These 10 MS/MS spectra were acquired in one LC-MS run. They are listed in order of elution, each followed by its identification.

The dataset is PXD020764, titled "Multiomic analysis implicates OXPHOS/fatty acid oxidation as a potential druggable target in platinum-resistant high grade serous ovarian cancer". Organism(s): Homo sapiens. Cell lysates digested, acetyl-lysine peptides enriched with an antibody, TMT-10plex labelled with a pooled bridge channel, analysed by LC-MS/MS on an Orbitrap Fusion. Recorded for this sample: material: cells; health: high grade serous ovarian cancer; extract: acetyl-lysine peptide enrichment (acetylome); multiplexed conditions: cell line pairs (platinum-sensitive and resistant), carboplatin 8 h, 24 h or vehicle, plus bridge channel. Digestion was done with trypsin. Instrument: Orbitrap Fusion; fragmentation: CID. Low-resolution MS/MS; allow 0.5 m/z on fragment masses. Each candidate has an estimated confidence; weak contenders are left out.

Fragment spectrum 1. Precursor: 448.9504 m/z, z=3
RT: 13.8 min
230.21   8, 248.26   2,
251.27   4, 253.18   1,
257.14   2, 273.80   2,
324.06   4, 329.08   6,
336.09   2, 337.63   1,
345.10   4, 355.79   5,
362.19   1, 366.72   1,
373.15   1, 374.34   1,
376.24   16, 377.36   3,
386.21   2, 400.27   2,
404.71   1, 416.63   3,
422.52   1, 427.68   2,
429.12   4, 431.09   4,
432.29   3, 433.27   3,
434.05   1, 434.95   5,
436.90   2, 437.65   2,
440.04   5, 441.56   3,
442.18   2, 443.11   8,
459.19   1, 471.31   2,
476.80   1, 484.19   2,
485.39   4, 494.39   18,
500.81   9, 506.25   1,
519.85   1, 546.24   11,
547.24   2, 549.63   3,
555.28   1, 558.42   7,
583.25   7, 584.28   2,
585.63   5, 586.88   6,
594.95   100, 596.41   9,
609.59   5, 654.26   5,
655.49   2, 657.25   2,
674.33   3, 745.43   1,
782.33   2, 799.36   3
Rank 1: [+229.1629]-DRVAQK[+42.0106]K[+229.1629], 0.99
Modifications: a TMT 6/10/11-plex tag on the N-terminus, acetylation on K6 and a TMT 6/10/11-plex tag on K7
Monoisotopic mass: 1343.8291 Da
Fragment assignments:
m/z 376.24: y1
m/z 546.24: y2
m/z 674.33: y3
m/z 500.81: y6++
m/z 345.10: b1
m/z 799.36: b5
m/z 400.27: b5++
m/z 485.39: b6++
m/z 583.25: b3-NH3
m/z 377.36: y1 isotope
m/z 547.24: y2 isotope
m/z 584.28: b3-NH3 isotope

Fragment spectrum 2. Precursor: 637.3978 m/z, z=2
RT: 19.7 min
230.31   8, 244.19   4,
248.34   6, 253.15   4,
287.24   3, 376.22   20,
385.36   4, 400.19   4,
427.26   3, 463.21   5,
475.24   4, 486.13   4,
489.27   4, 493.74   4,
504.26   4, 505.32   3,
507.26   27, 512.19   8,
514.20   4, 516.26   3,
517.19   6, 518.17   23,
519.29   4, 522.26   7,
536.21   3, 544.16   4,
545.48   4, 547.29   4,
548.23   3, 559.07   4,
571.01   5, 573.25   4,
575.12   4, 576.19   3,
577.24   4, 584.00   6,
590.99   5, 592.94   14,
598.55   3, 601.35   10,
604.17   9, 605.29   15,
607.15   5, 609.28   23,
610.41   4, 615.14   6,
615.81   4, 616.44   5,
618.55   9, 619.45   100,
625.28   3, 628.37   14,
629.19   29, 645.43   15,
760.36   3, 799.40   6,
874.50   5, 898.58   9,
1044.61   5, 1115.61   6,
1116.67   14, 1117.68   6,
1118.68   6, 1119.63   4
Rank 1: [+229.1629]-GLNDK[+42.0106]VK[+229.1629], 0.99
Modifications: a TMT 6/10/11-plex tag on the N-terminus, acetylation on K5 and a TMT 6/10/11-plex tag on K7
Monoisotopic mass: 1272.7807 Da
Fragment assignments:
m/z 376.22: y1
m/z 475.24: y2
m/z 645.43: y3
m/z 760.36: y4
m/z 874.50: y5
m/z 287.24: b1
m/z 514.20: b3
m/z 799.40: b5
m/z 898.58: b6
m/z 601.35: a4

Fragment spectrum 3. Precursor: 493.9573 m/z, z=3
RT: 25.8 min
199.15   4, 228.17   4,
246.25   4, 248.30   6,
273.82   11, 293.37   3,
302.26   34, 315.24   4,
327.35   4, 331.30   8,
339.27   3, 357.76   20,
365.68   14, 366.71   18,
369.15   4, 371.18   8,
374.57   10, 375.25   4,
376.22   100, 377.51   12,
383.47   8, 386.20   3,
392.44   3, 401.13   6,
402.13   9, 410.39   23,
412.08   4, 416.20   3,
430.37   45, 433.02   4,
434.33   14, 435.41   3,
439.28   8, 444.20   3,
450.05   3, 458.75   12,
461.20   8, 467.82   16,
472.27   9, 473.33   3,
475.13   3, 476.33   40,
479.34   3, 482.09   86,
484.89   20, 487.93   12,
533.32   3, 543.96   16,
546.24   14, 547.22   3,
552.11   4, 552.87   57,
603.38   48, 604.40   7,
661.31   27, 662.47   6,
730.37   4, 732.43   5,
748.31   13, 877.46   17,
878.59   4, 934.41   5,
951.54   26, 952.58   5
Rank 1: [+229.1629]-FVGQSEGK[+42.0106]K[+229.1629], 0.99
Modifications: a TMT 6/10/11-plex tag on the N-terminus, acetylation on K8 and a TMT 6/10/11-plex tag on K9
Monoisotopic mass: 1478.8499 Da
Fragment assignments:
m/z 376.22: y1
m/z 546.24: y2
m/z 603.38: y3
m/z 302.26: y3++
m/z 732.43: y4
m/z 366.71: y4++
m/z 410.39: y5++
m/z 476.33: b2
m/z 533.32: b3
m/z 661.31: b4
m/z 331.30: b4++
m/z 748.31: b5
m/z 374.57: b5++
m/z 877.46: b6
m/z 439.28: b6++
m/z 934.41: b7
m/z 467.82: b7++
m/z 357.76: y4-H2O++
m/z 730.37: b5-H2O
m/z 365.68: b5-H2O++
m/z 430.37: b6-H2O++
m/z 458.75: b7-H2O++
m/z 273.82: y2++ or y5+++
m/z 543.96: b8-H2O++ or y8-NH3++
m/z 487.93: prec-H2O+++
m/z 547.22: y2 isotope
m/z 604.40: y3 isotope
m/z 662.47: b4 isotope
m/z 878.59: b6 isotope

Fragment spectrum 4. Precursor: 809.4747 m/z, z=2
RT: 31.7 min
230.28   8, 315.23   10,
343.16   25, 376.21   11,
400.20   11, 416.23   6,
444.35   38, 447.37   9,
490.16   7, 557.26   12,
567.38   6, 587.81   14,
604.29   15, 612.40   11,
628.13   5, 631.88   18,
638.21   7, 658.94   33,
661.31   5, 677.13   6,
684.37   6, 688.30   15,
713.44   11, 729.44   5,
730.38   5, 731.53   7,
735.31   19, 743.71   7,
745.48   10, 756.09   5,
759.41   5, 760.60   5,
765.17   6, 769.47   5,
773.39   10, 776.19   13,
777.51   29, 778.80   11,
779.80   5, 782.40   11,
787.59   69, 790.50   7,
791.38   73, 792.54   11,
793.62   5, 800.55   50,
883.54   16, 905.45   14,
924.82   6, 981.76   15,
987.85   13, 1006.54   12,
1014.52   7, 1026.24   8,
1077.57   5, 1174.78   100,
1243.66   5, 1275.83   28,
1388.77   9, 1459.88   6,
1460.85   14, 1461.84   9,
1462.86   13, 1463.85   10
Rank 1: [+229.1629]-LTPATK[+42.0106]MNNK[+229.1629], 0.99
Modifications: a TMT 6/10/11-plex tag on the N-terminus, acetylation on K6 and a TMT 6/10/11-plex tag on K10
Monoisotopic mass: 1616.9326 Da
Fragment assignments:
m/z 376.21: y1
m/z 490.16: y2
m/z 604.29: y3
m/z 735.31: y4
m/z 905.45: y5
m/z 1006.54: y6
m/z 1077.57: y7
m/z 1174.78: y8
m/z 587.81: y8++
m/z 1275.83: y9
m/z 638.21: y9++
m/z 343.16: b1
m/z 444.35: b2
m/z 612.40: b4
m/z 713.44: b5
m/z 883.54: b6
m/z 1014.52: b7
m/z 315.23: a1
m/z 416.23: a2
m/z 800.55: prec-H2O++

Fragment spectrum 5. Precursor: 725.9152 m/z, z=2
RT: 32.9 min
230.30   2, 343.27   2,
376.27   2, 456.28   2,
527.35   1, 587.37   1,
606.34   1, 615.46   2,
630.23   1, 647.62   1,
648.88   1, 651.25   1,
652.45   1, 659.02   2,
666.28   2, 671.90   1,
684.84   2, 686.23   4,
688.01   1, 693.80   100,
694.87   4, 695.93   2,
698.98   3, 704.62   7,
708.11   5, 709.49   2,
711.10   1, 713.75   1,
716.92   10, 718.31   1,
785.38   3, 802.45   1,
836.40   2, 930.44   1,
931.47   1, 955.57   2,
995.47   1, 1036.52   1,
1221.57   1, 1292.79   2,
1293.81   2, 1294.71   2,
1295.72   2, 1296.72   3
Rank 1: [+229.1629]-GQSLAVK[+42.0106]SFSR, 0.90
Modifications: a TMT 6/10/11-plex tag on the N-terminus and acetylation on K7
Monoisotopic mass: 1449.8143 Da
Fragment assignments:
m/z 686.23: b5
m/z 785.38: b6
m/z 955.57: b7
m/z 716.92: prec-H2O++

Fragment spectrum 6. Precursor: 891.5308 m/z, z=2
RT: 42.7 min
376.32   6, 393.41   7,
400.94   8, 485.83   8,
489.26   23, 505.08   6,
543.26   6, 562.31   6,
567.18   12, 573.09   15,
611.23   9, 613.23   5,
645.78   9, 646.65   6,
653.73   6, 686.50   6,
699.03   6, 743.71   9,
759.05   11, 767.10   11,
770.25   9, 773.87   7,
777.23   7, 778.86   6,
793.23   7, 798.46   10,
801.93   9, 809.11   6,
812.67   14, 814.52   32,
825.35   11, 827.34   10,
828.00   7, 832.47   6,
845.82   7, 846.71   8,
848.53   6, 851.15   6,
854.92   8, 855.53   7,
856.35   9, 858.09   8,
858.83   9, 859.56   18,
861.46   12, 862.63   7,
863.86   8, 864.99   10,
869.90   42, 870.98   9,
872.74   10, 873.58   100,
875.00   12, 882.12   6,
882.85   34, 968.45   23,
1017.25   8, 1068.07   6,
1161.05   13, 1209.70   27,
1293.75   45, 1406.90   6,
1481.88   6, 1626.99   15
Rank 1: [+229.1629]-ANASPQK[+42.0106]PLDLK[+229.1629], 0.99
Modifications: a TMT 6/10/11-plex tag on the N-terminus, acetylation on K7 and a TMT 6/10/11-plex tag on K12
Monoisotopic mass: 1781.0453 Da
Fragment assignments:
m/z 376.32: y1
m/z 489.26: y2
m/z 814.52: y5
m/z 1209.70: y8
m/z 1481.88: y11
m/z 573.09: b4
m/z 798.46: b6
m/z 968.45: b7
m/z 1293.75: b10
m/z 1406.90: b11
m/z 882.85: prec-H2O++

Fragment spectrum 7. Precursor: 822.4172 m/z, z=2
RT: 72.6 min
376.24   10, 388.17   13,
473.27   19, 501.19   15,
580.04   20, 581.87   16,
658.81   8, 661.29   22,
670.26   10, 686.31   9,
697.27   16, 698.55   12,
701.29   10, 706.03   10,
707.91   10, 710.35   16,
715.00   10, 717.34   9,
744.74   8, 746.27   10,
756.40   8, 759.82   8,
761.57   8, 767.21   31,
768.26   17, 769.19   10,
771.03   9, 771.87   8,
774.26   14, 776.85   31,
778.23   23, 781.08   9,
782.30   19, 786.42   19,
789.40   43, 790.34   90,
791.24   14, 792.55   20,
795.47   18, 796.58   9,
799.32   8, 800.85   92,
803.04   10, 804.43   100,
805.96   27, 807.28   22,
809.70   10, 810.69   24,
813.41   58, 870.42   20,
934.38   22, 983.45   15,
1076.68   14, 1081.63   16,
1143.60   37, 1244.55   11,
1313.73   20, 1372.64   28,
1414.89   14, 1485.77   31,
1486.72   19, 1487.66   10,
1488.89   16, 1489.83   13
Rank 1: [+229.1629]-TGIC[+57.0215]IC[+57.0215]FYQPR, 0.99
Modifications: a TMT 6/10/11-plex tag on the N-terminus, carbamidomethylation on C4 and carbamidomethylation on C6
Monoisotopic mass: 1642.8163 Da
Fragment assignments:
m/z 710.35: y5
m/z 870.42: y6
m/z 983.45: y7
m/z 1143.60: y8
m/z 1313.73: y10
m/z 388.17: b2
m/z 501.19: b3
m/z 661.29: b4
m/z 774.26: b5
m/z 934.38: b6
m/z 1081.63: b7
m/z 1244.55: b8
m/z 1372.64: b9
m/z 756.40: b5-H2O
m/z 473.27: a3
m/z 813.41: prec-H2O++

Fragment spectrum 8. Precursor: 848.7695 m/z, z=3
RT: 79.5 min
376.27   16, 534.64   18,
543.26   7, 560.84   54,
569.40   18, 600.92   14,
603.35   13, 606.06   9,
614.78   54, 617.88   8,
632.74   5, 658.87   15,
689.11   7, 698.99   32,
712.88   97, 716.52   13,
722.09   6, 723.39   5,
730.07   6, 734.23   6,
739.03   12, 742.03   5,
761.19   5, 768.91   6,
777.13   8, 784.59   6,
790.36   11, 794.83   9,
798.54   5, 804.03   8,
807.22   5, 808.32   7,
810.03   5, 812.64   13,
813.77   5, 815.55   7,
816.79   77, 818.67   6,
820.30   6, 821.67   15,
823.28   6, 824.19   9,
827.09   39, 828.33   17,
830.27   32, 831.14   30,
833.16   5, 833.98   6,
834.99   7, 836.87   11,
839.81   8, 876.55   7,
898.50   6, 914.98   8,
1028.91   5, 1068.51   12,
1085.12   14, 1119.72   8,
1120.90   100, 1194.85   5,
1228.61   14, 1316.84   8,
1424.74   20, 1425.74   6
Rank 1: [+229.1629]-HC[+57.0215]QENK[+42.0106]C[+57.0215]PVPFC[+57.0215]LNIK[+229.1629], 0.99
Modifications: a TMT 6/10/11-plex tag on the N-terminus, carbamidomethylation on C2, acetylation on K6, carbamidomethylation on C7, carbamidomethylation on C12 and a TMT 6/10/11-plex tag on K16
Monoisotopic mass: 2543.2853 Da
Fragment assignments:
m/z 376.27: y1
m/z 603.35: y3
m/z 716.52: y4
m/z 876.55: y5
m/z 560.84: y7++
m/z 1316.84: y9
m/z 658.87: y9++
m/z 739.03: y10++
m/z 824.19: y11++
m/z 898.50: b5
m/z 1068.51: b6
m/z 1228.61: b7
m/z 614.78: b7++
m/z 1424.74: b9
m/z 712.88: b9++
m/z 834.99: b11++
m/z 914.98: b12++
m/z 1085.12: b15++
m/z 1425.74: b9 isotope

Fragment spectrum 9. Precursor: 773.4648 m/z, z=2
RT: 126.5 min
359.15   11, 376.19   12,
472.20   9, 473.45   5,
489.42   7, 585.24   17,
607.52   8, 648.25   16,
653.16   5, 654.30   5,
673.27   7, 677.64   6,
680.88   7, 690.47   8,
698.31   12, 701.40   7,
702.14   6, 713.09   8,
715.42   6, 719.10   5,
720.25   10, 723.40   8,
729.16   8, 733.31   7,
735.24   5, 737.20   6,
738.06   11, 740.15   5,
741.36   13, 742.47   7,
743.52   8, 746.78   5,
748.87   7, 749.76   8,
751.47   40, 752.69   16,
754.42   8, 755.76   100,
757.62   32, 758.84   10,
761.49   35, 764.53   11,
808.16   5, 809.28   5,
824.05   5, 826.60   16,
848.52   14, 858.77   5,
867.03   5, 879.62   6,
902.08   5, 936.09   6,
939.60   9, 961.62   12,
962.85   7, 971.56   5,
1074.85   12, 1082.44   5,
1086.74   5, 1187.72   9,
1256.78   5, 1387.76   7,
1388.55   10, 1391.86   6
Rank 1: [+229.1629]-ELLIQIFSTPR, 0.99
Modifications: a TMT 6/10/11-plex tag on the N-terminus
Monoisotopic mass: 1544.9129 Da
Fragment assignments:
m/z 720.25: y6
m/z 848.52: y7
m/z 961.62: y8
m/z 1074.85: y9
m/z 1187.72: y10
m/z 359.15: b1
m/z 472.20: b2
m/z 585.24: b3
m/z 698.31: b4
m/z 826.60: b5
m/z 939.60: b6
m/z 1086.74: b7
m/z 1256.78: b9-H2O
m/z 764.53: prec-H2O++

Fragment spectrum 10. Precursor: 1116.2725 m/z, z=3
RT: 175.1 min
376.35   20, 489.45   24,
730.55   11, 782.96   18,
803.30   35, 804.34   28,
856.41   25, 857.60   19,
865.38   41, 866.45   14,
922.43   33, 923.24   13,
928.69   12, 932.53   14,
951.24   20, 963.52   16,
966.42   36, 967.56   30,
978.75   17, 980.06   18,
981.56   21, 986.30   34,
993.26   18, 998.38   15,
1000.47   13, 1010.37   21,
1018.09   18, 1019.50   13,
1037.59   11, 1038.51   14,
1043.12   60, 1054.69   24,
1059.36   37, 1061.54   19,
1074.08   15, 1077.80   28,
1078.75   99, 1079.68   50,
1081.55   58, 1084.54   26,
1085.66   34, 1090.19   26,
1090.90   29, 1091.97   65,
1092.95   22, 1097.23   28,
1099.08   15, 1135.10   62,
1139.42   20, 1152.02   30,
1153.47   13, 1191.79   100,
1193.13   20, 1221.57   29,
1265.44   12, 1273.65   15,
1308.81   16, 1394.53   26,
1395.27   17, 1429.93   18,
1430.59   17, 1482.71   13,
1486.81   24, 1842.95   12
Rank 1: [+229.1629]-DQEVNFQEYVTFLGALALIYNEALK[+229.1629], 0.90
Modifications: a TMT 6/10/11-plex tag on the N-terminus and a TMT 6/10/11-plex tag on K25
Monoisotopic mass: 3345.7902 Da
Fragment assignments:
m/z 376.35: y1
m/z 489.45: y2
m/z 803.30: y5
m/z 966.42: y6
m/z 1193.13: y19++
m/z 865.38: b12++
m/z 1842.95: b13
m/z 922.43: b13++
m/z 986.30: b15++
m/z 1077.80: b17++
m/z 1394.53: b22++
m/z 1061.54: y7-H2O
m/z 856.41: b12-H2O++